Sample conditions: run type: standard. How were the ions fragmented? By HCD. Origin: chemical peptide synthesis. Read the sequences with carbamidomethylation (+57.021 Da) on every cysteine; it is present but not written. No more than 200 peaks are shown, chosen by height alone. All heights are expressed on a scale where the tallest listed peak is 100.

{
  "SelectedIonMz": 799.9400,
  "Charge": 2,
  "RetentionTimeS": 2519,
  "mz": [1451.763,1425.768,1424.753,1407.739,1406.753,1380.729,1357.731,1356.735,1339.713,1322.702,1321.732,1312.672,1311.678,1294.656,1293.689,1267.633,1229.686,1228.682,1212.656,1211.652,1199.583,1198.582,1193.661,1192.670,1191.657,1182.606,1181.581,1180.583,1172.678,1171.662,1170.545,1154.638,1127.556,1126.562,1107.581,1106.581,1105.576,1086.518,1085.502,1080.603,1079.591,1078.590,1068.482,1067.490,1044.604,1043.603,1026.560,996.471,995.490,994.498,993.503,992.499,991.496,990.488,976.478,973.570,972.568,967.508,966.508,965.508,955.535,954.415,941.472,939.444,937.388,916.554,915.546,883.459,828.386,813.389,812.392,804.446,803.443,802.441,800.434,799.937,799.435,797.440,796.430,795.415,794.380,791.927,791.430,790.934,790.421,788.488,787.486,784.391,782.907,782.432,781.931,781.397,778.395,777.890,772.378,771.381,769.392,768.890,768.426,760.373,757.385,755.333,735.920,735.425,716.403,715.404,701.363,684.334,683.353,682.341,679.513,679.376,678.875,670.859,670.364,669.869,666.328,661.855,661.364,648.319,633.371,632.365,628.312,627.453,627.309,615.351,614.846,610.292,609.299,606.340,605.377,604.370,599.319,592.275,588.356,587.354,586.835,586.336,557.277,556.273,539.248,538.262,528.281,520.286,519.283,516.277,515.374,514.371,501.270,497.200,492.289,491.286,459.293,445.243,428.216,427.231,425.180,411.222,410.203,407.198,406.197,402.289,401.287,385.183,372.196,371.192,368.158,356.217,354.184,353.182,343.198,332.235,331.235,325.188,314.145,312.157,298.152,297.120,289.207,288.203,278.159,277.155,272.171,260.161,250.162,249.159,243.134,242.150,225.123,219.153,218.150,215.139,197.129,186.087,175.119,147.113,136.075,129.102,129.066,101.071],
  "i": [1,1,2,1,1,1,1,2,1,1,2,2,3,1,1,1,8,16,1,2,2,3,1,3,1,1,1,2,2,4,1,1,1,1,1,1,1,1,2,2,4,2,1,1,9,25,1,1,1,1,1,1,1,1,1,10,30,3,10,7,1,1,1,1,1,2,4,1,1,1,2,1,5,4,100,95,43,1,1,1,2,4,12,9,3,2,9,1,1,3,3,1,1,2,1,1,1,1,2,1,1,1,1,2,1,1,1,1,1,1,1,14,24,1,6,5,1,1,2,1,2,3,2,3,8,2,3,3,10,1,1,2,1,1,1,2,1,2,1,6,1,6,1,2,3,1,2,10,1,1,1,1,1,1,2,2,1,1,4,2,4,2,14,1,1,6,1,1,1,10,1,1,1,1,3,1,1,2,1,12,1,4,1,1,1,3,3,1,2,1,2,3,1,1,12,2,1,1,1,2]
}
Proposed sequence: ELQGQAGQCILLLR, very strong, 99%
Modified residues: only the fixed ones; Calculated monoisotopic mass: 1597.8610 Da; Mass error: +2.8 ppm; Measured neutral mass: 1597.865 Da
Peak identities: {"101.071": "immonium Q", "129.066": "internal AG", "175.119": "y1", "186.087": "internal QG", "215.139": "a2", "225.123": "b2-H2O", "242.150": "internal LQ", "243.134": "b2", "288.203": "y2", "289.207": "y2 isotope", "314.145": "internal QGQ", "343.198": "a3", "353.182": "b3-H2O", "354.184": "b3-H2O isotope", "371.192": "b3", "372.196": "b3 isotope", "385.183": "internal QGQA", "401.287": "y3", "402.289": "y3 isotope", "410.203": "b4-H2O", "427.231": "internal LQGQ", "428.216": "b4", "514.371": "y4", "515.374": "y4 isotope", "528.281": "a5", "538.262": "b5-H2O", "539.248": "b5-NH3", "556.273": "b5", "557.277": "b5 isotope", "586.336": "y10++", "586.835": "y10++ isotope", "599.319": "a6", "609.299": "b6-H2O", "614.846": "y11++", "615.351": "y11++ isotope", "627.309": "b6", "627.453": "y5", "628.312": "b6 isotope", "666.328": "b7-H2O", "670.364": "y12-NH3++", "678.875": "y12++", "679.376": "y12++ isotope", "684.334": "b7", "784.391": "a8", "787.486": "y6", "788.488": "y6 isotope", "790.934": "p-H2O++", "791.430": "p-NH3++", "791.927": "p-NH3++ isotope", "794.380": "b8-H2O", "799.937": "p++", "800.434": "p++ isotope", "812.392": "b8", "813.389": "b8 isotope", "915.546": "y7", "916.554": "y7 isotope", "954.415": "b9-H2O", "955.535": "y8-NH3", "972.568": "y8", "973.570": "y8 isotope", "1043.603": "y9", "1044.604": "y9 isotope", "1067.490": "b10-H2O", "1085.502": "b10", "1154.638": "y10-NH3", "1171.662": "y10", "1180.583": "b11-H2O", "1181.581": "b11-H2O isotope", "1198.582": "b11", "1199.583": "b11 isotope", "1211.652": "y11-NH3", "1212.656": "y11-NH3 isotope", "1228.682": "y11", "1229.686": "y11 isotope", "1294.656": "b12-NH3", "1311.678": "b12", "1312.672": "b12 isotope", "1339.713": "y12-NH3", "1356.735": "y12", "1357.731": "y12 isotope", "1406.753": "b13-H2O", "1407.739": "b13-NH3", "1424.753": "b13", "1425.768": "b13 isotope"}